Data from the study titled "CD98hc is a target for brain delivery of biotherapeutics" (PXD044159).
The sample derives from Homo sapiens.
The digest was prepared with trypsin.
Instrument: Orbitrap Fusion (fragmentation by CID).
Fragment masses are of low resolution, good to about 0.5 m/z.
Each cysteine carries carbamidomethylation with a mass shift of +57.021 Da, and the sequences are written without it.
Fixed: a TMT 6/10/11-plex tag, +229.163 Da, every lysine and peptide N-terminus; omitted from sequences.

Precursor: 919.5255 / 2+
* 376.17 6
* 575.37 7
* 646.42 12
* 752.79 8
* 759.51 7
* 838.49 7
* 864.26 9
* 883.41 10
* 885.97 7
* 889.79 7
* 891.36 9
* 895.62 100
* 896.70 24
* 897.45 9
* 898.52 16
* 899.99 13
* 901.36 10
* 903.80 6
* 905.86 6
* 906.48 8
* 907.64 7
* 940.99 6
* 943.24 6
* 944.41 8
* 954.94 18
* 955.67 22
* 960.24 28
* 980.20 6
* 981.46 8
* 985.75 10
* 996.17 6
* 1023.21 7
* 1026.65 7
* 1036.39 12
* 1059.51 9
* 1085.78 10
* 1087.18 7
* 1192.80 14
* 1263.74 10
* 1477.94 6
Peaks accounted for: y1 376.17; y3 575.37; y4 646.42; y5 759.51; b5 838.49; b8 1192.80; b9 1263.74; y11 1477.94
Proposed sequence: MVQSYQLLAQAK, 70%